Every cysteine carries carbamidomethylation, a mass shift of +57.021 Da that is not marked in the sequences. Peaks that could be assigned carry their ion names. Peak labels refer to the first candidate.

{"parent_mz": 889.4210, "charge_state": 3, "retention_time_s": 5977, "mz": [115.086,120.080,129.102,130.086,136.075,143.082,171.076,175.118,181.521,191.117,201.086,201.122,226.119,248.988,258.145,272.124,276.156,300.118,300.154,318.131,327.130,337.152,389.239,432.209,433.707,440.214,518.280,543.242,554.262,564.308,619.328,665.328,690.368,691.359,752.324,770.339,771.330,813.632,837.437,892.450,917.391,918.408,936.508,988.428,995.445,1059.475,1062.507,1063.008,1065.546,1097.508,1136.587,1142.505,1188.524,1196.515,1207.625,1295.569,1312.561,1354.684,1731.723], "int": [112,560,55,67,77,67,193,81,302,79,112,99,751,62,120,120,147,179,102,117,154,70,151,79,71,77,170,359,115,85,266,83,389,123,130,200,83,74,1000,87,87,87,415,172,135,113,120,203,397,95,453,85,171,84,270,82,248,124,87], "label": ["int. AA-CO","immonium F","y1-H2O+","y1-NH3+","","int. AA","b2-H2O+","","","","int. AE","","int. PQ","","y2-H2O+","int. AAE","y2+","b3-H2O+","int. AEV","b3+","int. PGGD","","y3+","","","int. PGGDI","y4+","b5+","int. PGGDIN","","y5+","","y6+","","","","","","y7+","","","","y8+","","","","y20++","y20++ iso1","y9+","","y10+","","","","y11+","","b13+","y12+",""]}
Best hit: STEPQPGGDINSEFAAEVFATEIEK
ID confidence: near certain, 99%
Elemental formula: C116H176N28O44
Theoretical neutral mass: 2665.2395 Da
Bonds covered: 13 of 24
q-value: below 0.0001
Protein's organism: Toxoplasma gondii
Measured neutral mass: 2665.241 Da
Residues whose order the peaks leave open: S1-E3, P4-Q5, P6-E13, E24-K25

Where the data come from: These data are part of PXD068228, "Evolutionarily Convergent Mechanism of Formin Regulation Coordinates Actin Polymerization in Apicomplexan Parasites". Taxonomy: Toxoplasma gondii ME49. Conditions of this sample: strain: ME49; extract: in-gel tryptic digest. Digestion protease: trypsin. Analysis was carried out on Orbitrap Eclipse.